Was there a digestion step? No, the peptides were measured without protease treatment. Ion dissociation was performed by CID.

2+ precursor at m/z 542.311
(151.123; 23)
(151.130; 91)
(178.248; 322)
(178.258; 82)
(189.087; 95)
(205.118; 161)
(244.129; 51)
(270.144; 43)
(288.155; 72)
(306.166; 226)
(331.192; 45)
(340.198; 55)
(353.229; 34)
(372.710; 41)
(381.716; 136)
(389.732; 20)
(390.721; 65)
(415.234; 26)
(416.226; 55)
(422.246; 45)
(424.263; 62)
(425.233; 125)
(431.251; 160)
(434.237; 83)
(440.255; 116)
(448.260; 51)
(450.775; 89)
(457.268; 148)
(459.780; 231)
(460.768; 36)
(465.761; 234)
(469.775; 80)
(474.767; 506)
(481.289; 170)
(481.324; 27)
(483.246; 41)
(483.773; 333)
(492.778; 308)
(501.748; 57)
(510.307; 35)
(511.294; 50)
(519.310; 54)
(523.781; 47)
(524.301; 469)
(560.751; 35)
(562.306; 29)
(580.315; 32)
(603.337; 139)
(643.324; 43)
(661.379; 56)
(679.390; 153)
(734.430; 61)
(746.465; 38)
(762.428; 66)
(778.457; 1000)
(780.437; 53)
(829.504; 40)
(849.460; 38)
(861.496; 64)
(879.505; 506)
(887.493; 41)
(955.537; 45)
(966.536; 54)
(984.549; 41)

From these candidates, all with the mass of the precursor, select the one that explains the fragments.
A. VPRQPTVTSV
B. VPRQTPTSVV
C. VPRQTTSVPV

A, peptide VPRQPTVTSV. Per candidate, the matched b and y ions number 16 for A, 13 for B and 8 for C.

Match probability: 99%
Assignments: 205.118 (y2), 306.166 (y3), 603.337 (y6), 887.493 (y8), 984.549 (y9), 492.778 (y9²⁺), 353.229 (b3), 481.289 (b4), 679.390 (b6), 340.198 (b6²⁺), 778.457 (b7), 389.732 (b7²⁺), 879.505 (b8), 440.255 (b8²⁺), 966.536 (b9), 483.773 (b9²⁺), 288.155 (y3-H2O), 661.379 (b6-H2O), 331.192 (b6-H2O²⁺), 861.496 (b8-H2O), 431.251 (b8-H2O²⁺), 474.767 (b9-H2O²⁺), 189.087 (int(TS))